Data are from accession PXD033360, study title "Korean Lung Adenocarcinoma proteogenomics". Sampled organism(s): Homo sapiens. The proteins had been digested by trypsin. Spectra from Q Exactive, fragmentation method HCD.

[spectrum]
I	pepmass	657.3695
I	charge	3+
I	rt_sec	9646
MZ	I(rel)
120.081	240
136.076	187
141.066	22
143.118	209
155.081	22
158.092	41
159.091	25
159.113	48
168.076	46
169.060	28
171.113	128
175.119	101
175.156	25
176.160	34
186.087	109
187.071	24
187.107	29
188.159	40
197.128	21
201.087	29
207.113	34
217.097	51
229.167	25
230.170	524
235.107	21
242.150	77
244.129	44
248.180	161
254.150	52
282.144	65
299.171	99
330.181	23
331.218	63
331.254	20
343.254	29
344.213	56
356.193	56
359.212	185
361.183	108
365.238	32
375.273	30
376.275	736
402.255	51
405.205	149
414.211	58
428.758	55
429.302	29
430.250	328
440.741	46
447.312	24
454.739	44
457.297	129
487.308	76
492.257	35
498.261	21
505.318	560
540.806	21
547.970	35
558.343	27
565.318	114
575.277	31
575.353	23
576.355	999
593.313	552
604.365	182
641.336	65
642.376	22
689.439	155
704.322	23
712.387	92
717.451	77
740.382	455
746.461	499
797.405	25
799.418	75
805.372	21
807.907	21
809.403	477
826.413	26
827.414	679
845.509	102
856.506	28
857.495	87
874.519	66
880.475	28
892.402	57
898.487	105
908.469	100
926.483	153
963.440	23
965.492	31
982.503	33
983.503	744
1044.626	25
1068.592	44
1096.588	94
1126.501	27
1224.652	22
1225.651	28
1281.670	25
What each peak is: 376.28 (y1), 505.32 (y2), 576.36 (y3), 689.44 (y4), 746.46 (y5), 874.52 (y6), 1044.63 (y8), 359.21 (b1), 430.25 (b2), 593.31 (b3), 740.38 (b4), 827.41 (b5), 926.48 (b6), 983.50 (b7), 1096.59 (b8), 1224.65 (b9), 1281.67 (b10), 487.31 (y2-18), 558.34 (y3-18), 856.51 (y6-18), 857.50 (y6-17), 428.76 (y6-18^2+), 809.40 (b5-18), 908.47 (b6-18), 965.49 (b7-18), 331.22 (a1), 402.26 (a2), 565.32 (a3), 712.39 (a4), 799.42 (a5), 898.49 (a6), 1068.59 (a8), 143.12 (internal GL-28), 158.09 (internal QG-28), 159.11 (internal SV-28), 171.11 (internal GL), 186.09 (internal QG), 187.11 (internal SV), 201.09 (internal AE), 207.11 (internal AY-28), 235.11 (internal AY), 242.15 (internal LQ), 244.13 (internal SVG), 299.17 (internal GLQ), 356.19 (internal GLQG), 120.08 (Imm-F), 136.08 (Imm-Y), 230.17 (cleaved tag), 1225.65 (b9 isotope)
Rank 1: [TMT6plex]-EAYFSVGLQGIAEK[TMT6plex]
Confidence in the match: 0.99
Also possible: none close
Modifications: a TMT 6/10/11-plex tag on the N-terminus and a TMT 6/10/11-plex tag on K14 | Molecular formula: C85[13C]8H146N18[15N]2O26 | Explained intensity: 80% | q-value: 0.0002 | Protein match: Presequence protease, mitochondrial (PITRM1, Q5JRX3) | Residues: 386-399 | Order not fixed by the main ion series: none